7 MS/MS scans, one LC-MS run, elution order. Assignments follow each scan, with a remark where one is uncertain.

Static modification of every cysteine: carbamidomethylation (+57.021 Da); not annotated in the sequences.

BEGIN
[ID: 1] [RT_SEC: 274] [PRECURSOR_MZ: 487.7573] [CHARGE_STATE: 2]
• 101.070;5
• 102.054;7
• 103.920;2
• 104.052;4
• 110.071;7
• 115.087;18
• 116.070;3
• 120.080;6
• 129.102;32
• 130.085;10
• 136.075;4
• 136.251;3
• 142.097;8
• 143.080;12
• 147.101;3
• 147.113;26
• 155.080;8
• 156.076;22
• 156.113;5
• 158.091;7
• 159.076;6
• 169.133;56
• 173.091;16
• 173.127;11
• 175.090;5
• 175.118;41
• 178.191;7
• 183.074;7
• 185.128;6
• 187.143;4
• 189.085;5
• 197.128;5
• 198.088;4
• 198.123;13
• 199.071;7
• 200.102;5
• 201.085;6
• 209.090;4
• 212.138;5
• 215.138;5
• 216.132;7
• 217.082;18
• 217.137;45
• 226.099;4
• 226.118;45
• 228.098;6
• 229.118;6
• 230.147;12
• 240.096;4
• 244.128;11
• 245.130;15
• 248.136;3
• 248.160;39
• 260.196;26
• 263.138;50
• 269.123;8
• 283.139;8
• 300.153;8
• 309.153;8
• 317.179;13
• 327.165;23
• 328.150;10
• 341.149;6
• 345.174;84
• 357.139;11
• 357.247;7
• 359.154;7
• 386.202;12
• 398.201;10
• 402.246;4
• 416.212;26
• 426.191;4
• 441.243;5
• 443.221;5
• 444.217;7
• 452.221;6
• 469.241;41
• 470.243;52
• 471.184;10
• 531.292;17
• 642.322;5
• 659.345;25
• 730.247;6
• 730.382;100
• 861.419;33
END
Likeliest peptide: LMAQEQVR [high, 95%]
Formula: C40H71N13O13S
Error: -1.5 ppm
Ions assigned: y1 = 175.118, y3 = 402.246, y4 = 531.292, y5 = 659.345, y6 = 730.382, y7 = 861.419, b2 = 245.130, y1-NH3 = 158.091, y5-NH3 = 642.322, a2 = 217.137, imm Q = 101.070, imm E = 102.054, imm M = 104.052

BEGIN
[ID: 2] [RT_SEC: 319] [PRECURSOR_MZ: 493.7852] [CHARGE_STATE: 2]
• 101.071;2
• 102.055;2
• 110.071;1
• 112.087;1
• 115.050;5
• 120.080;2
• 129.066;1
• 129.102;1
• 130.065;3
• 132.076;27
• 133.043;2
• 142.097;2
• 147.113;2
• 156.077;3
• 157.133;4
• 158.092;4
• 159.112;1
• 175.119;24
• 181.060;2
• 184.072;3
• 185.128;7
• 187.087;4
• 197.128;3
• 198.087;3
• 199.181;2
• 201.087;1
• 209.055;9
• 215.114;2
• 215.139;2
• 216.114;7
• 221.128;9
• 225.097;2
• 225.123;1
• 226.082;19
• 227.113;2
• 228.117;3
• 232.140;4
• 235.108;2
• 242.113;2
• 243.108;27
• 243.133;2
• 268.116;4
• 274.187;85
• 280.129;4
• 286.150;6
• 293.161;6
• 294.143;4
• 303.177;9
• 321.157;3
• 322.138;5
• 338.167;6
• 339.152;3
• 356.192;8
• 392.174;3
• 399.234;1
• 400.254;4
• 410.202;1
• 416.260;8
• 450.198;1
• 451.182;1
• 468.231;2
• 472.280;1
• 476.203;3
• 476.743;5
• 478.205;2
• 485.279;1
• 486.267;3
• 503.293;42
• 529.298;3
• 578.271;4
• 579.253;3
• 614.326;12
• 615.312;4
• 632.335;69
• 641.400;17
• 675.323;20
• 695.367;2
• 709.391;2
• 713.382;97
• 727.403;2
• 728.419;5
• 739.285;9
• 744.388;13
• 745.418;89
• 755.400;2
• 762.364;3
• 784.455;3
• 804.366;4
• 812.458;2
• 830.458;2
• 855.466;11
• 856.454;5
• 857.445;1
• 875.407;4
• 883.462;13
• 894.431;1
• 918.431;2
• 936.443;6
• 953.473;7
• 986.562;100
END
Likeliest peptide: LQLESIQR [moderate, 65%]; LQELSIQR [very low, 10%]
Ions assigned for the leading candidate: y1 = 175.119, y2 = 303.177, y3 = 416.260, y4 = 503.293, y5 = 632.335, y6 = 745.418, y1-NH3 = 158.092, y2-NH3 = 286.150, y3-NH3 = 399.234, y4-H2O = 485.279, y4-NH3 = 486.267, y5-H2O = 614.326, y5-NH3 = 615.312, y6-H2O = 727.403, y7-H2O = 855.466, y7-NH3 = 856.454, b2-NH3 = 225.123, parent = 986.562, imm Q = 101.071, imm E = 102.055, imm R-NH3 = 112.087

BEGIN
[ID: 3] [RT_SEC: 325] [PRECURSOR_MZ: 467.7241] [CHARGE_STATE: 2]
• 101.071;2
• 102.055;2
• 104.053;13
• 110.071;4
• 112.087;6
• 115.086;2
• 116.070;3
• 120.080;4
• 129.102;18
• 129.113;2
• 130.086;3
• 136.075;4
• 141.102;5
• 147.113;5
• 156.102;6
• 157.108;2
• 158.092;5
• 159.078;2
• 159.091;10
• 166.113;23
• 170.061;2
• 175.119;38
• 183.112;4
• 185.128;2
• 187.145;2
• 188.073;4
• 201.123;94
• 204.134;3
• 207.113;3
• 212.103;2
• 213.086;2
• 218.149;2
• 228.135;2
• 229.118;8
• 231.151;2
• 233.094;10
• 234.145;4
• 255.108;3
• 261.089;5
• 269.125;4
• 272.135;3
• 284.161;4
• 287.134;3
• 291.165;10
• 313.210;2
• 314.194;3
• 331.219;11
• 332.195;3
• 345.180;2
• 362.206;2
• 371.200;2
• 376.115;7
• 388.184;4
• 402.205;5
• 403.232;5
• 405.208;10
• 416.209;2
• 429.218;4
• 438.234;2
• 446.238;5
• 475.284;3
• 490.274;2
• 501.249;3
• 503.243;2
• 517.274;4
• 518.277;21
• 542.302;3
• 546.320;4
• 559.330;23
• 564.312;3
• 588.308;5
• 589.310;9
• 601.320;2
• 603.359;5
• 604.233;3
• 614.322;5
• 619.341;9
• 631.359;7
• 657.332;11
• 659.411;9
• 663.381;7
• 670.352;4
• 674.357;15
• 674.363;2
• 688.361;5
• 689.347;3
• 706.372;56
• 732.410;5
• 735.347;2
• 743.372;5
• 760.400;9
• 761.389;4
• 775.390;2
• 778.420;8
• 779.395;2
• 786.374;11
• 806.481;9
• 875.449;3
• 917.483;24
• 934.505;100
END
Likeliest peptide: MEDRLDR [moderate, 70%]
Ions assigned: y1 = 175.119, y3 = 403.232, y4 = 559.330, y5 = 674.357, y6²⁺ = 402.205, b2 = 261.089, b3 = 376.115, y1-H2O = 157.108, y1-NH3 = 158.092, y2-H2O = 272.135, y4-NH3 = 542.302, y5-NH3 = 657.332, y6-NH3 = 786.374, a2 = 233.094, imm E = 102.055, imm M = 104.053, imm R-NH3 = 112.087, imm R = 129.113
Probably co-isolated: RDVFLER/2 at m/z 467.76, with b3 = 371.200, y4 = 564.312, b5 = 631.359, y5 = 663.381, b6 = 760.400

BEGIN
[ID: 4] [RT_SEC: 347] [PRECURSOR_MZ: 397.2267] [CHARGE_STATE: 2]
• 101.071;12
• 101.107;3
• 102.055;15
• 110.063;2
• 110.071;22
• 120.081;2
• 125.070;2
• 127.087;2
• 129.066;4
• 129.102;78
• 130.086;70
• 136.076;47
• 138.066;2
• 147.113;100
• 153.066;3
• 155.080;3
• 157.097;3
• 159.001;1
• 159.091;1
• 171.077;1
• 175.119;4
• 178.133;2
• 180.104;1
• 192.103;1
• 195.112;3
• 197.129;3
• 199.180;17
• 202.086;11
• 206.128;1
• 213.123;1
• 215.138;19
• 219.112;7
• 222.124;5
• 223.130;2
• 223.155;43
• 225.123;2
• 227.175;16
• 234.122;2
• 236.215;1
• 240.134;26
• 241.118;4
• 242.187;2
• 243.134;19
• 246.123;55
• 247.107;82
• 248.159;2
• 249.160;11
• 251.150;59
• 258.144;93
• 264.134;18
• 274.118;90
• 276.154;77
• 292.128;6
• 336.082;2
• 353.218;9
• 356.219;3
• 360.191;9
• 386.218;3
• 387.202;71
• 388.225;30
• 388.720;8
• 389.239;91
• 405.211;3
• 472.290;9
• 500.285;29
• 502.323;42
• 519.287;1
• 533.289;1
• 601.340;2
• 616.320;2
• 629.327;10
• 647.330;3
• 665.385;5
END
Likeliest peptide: YAGLLEK [very low, 25%]; VGTFLEK [very low, 10%]
Ions assigned for the leading candidate: y1 = 147.113, y2 = 276.154, y3 = 389.239, y4 = 502.323, b3 = 292.128, b4 = 405.211, y1-H2O = 129.102, y1-NH3 = 130.086, y2-H2O = 258.144, b3-H2O = 274.118, b4-H2O = 387.202, b5-H2O = 500.285, b6-H2O = 629.327, a3 = 264.134, AG-CO internal = 101.071, AG internal = 129.066, LL-CO internal = 199.180, LE-CO internal = 215.138, LE-H2O internal = 225.123, LL internal = 227.175, LE internal = 243.134, LLE internal = 356.219, imm K = 101.107, imm E = 102.055, imm Y = 136.076

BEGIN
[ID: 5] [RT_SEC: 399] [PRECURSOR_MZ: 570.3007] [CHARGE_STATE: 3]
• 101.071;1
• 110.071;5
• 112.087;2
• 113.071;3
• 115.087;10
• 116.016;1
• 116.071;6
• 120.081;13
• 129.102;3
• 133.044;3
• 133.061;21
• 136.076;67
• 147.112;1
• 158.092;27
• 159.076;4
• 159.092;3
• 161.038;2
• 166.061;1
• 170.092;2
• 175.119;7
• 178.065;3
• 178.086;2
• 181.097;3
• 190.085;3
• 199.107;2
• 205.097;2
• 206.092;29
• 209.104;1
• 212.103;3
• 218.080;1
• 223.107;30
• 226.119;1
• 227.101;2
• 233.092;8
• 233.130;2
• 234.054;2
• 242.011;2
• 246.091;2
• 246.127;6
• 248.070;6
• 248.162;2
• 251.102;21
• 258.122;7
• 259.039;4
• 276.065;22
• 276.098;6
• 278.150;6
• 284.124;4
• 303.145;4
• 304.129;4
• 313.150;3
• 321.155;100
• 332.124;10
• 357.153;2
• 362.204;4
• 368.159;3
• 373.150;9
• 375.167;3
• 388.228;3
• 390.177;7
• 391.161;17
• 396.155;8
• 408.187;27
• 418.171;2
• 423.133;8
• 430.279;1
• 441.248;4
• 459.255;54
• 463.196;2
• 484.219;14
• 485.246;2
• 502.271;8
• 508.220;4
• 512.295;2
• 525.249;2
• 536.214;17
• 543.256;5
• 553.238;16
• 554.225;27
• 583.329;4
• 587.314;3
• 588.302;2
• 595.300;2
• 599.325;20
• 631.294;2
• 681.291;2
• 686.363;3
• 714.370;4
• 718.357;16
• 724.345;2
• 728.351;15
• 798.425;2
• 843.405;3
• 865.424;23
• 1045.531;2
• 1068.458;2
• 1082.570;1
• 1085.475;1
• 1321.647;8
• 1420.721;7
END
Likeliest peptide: no reliable match

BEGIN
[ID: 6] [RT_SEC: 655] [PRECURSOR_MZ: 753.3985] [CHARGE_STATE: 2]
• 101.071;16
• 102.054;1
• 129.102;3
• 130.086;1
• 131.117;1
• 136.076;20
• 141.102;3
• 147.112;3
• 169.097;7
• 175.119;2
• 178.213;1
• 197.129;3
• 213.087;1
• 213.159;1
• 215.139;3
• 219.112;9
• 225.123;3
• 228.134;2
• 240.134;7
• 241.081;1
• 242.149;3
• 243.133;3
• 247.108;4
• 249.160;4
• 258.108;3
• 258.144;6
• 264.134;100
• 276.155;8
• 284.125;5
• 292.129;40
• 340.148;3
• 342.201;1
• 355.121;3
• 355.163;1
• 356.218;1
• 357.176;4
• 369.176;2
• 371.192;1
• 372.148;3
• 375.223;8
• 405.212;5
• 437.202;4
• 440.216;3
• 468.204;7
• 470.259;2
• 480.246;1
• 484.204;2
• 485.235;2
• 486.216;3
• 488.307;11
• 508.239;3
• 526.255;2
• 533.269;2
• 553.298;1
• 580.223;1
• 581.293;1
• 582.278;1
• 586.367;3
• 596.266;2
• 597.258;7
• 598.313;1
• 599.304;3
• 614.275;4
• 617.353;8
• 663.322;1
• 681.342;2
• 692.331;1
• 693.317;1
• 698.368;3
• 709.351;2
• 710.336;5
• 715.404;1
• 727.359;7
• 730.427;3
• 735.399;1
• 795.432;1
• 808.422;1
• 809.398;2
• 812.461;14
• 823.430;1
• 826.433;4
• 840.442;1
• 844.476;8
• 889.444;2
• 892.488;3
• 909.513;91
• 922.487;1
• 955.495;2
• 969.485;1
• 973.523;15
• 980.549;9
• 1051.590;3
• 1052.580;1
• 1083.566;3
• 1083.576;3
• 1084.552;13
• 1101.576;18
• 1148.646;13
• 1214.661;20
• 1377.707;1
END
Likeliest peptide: ELDPAAPPEGQLLR [very high, 98%]
Formula: C66H108N18O22
Error: -4.1 ppm
Ions assigned: y1 = 175.119, y5 = 586.367, y6 = 715.404, y7 = 812.461, y8 = 909.513, y9 = 980.549, y10 = 1051.590, y11 = 1148.646, b2 = 243.133, b5 = 526.255, y7-NH3 = 795.432, y8-NH3 = 892.488, b2-H2O = 225.123, b3-H2O = 340.148, b4-H2O = 437.202, b5-H2O = 508.239, a1 = 102.054, a2 = 215.139, PAA internal = 240.134, DPA internal = 284.125, DPAA internal = 355.163, imm Q = 101.071

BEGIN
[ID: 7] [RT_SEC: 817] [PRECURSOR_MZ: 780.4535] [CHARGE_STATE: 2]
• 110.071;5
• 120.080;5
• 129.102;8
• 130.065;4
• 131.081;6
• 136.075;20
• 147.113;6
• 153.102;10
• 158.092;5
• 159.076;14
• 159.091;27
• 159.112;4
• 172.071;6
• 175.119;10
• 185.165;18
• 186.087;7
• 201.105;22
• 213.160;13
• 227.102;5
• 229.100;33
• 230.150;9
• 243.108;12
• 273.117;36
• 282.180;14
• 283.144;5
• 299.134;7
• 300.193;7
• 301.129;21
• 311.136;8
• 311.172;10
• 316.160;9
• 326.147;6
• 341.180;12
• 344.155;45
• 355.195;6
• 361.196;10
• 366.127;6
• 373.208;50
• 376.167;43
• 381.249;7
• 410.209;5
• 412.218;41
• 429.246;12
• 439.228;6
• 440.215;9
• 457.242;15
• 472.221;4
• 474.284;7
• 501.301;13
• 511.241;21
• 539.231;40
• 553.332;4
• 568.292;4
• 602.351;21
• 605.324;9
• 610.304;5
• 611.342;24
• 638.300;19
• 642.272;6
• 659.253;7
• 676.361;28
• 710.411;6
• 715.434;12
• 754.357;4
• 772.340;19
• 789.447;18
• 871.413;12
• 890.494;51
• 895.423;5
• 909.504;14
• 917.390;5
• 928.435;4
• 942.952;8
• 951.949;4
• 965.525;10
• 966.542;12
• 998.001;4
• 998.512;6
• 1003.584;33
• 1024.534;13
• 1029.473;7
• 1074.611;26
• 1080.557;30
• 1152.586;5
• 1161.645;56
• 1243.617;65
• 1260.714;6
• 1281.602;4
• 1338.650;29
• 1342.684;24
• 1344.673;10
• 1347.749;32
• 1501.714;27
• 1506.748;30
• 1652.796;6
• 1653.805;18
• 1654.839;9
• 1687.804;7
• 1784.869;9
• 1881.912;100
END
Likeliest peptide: unassigned
Some peaks fit a peptide that may have been co-isolated: TGNALPMFYVYDSYITKPEK/3 at m/z 779.72, with y1 = 147.113, b2 = 159.076, b4 = 344.155, y3 = 373.208, b5 = 457.242, y4 = 501.301, y5 = 602.351, y6 = 715.434, y8 = 965.525, y9 = 1080.557, y10 = 1243.617, y11 = 1342.684

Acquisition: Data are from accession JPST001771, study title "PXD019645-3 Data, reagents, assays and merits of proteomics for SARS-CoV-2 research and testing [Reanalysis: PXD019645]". Experimental condition: material: cells. The digesting enzyme was trypsin. Instrument of acquisition: Orbitrap Fusion Lumos.